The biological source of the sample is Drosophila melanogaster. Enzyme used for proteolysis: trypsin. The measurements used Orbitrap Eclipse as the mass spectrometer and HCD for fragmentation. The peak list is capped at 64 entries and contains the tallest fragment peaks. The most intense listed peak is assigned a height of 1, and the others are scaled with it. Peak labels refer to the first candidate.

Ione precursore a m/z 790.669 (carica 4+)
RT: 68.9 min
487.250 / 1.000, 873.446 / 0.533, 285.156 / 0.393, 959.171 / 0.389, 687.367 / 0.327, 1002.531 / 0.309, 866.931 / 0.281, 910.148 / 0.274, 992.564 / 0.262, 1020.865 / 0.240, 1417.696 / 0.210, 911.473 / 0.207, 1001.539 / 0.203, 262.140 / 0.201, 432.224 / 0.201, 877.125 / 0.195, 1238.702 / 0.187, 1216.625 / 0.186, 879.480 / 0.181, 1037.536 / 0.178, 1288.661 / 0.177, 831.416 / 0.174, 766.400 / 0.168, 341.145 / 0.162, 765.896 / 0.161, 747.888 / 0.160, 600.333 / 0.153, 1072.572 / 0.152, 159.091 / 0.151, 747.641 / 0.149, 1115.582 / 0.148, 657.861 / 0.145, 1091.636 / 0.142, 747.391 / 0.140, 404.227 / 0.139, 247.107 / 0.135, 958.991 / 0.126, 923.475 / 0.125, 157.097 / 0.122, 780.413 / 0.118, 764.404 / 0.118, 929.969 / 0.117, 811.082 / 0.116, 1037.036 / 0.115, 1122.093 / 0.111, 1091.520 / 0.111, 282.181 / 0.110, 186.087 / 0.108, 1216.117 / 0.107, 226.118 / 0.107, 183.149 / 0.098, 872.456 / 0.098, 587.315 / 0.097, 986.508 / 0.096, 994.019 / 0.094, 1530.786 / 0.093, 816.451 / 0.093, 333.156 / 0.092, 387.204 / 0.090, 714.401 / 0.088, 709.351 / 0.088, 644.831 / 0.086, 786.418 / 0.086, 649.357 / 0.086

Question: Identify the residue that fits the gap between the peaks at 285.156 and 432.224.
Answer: A difference of 147.068 is observed; it matches phenylalanine (F), residue mass 147.068.

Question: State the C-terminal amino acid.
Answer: Lysine, written K.

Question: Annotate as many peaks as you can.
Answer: y2 +DK 262.14, y4 +PQ 487.25, y5 +L 600.33, y6 +S 687.37, y7 +W 873.45, y8 +K 1001.54, y9 +A 1072.57, y10^2+ +T 587.32, y11 +D 1288.66, y11^2+ 644.83, y12 +E 1417.70, y12^2+ 709.35, y13 +I 1530.79, y13^2+ 765.90, y14^2+ +M 831.42, y15^2+ +A 866.93, y16^2+ +L 923.48, y17^2+ +A 958.99, y23^3+ 877.13, y24^3+ +V 910.15, y25^3+ +F 959.17, y27^3+ +GQ 1020.87, b2 +VG 157.10, b3 +Q 285.16, b4 +F 432.22, b10 1115.58, b12^2+ +KA 657.86, b13^2+ +L 714.40, b18^2+ 994.02, a4 404.23, p-NH3^4+ 786.42, int GQ 186.09, int PQ 226.12, int GQF 333.16, int PQD 341.15, int WSL 387.20, imm. W 159.09, y13^2+ isotope 766.40

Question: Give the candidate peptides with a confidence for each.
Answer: VGQFVIERADKALAMIEDTAKWSLPQDK [0.99]

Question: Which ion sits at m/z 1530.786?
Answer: The peak at m/z 1530.786 is assigned to y13, which represents the last 13 residues (IEDTAKWSLPQDK), charge 1+.

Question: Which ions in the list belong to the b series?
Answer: b2, b3, b4, b10, b12, b13 and b18.

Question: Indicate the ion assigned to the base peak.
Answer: At m/z 487.250 the ion is y4, which denotes the last 4 residues (PQDK), charge 1+.

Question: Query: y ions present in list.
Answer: y2, y4, y5, y6, y7, y8, y9, y10, y11, y12, y13, y14, y15, y16, y17, y23, y24, y25 and y27.